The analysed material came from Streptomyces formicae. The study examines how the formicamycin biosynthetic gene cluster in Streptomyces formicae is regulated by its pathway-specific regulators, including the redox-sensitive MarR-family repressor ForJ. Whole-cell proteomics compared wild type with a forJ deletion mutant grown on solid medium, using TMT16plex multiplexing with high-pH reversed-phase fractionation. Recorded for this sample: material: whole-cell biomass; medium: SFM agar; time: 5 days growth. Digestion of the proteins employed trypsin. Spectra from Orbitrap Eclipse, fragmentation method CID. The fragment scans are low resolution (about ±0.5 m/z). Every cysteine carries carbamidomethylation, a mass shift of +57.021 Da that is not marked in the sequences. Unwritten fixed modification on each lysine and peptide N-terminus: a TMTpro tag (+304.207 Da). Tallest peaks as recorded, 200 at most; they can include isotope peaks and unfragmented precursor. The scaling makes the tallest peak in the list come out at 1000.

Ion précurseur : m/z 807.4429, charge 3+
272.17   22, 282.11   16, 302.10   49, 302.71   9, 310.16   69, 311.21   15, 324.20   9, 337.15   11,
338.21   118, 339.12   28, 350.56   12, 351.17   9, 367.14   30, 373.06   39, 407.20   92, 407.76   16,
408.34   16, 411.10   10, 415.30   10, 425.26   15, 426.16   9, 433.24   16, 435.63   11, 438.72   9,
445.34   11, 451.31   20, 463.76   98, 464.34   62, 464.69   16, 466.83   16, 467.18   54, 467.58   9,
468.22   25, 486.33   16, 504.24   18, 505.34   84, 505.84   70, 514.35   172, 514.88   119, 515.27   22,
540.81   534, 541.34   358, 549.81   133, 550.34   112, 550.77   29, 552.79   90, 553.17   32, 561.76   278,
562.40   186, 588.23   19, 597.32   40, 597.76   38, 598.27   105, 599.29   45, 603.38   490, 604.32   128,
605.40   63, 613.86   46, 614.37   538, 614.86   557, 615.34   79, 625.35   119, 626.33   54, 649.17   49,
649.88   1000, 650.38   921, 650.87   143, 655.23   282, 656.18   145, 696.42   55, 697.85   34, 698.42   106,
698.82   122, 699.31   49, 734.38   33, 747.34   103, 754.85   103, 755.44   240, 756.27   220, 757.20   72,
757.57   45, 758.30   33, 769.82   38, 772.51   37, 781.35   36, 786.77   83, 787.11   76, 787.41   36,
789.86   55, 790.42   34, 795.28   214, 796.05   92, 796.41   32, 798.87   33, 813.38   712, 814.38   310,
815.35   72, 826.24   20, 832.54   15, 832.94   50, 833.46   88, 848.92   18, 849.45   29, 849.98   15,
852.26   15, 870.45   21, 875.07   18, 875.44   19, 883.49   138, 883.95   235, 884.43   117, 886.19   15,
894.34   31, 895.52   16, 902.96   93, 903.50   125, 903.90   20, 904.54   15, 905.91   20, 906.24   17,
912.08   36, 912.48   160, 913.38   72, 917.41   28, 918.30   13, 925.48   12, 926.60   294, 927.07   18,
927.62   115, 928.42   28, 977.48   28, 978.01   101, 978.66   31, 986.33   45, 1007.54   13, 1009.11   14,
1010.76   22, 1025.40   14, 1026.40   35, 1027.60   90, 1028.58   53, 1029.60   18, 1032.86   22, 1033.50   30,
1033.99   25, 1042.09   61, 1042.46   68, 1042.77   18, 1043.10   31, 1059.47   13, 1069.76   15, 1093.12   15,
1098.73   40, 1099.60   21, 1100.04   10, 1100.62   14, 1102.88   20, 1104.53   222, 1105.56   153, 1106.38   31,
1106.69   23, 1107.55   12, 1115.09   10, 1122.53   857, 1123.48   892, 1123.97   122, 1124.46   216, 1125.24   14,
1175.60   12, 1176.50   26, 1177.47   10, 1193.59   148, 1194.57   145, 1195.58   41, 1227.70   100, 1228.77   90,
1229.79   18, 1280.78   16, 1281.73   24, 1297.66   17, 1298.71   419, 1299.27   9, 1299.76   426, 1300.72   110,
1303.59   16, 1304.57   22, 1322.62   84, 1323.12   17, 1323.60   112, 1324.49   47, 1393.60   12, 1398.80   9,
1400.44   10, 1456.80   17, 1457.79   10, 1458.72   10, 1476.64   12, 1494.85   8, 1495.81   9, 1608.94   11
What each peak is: 338.21 (y2), 467.18 (y3), 598.27 (y4), 655.23 (y5), 756.27 (y6), 813.38 (y7), 912.48 (y8), 1122.53 (y10), 561.76 (y10++), 1193.59 (y11), 597.32 (y11++), 1322.62 (y12), 603.38 (b3), 926.60 (b6), 463.76 (b6++), 1027.60 (b7), 1098.73 (b8), 1227.70 (b9), 614.37 (b9++), 1298.71 (b10), 649.88 (b10++), 698.82 (b11++), 755.44 (b12++), 833.46 (b14++), 883.95 (b15++), 912.08 (b16++), 978.01 (b17++), 1042.09 (b18++), 1123.48 (b19++), 894.34 (y8-H2O), 1104.53 (y10-H2O), 552.79 (y10-H2O++), 1304.57 (y12-H2O), 1281.73 (b10-NH3), 902.96 (b16-H2O++), 407.20 (y7++ or b5++), 599.29 (y4 13C), 604.32 (b3 13C), 656.18 (y5 13C), 757.20 (y6 13C), 814.38 (y7 13C), 895.52 (y8-H2O 13C), 913.38 (y8 13C), 1028.58 (b7 13C), 1099.60 (b8 13C), 1105.56 (y10-H2O 13C), 1228.77 (b9 13C)
Possible peptides:
  QAVPLITAEAPLVGTGMEYR	0.99
Precursor error: -1.5 ppm; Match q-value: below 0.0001; Source protein: DNA-directed RNA polymerase subunit beta (rpoB, A0A291QE99); Location: 600-619; Taxon: Streptomyces formicae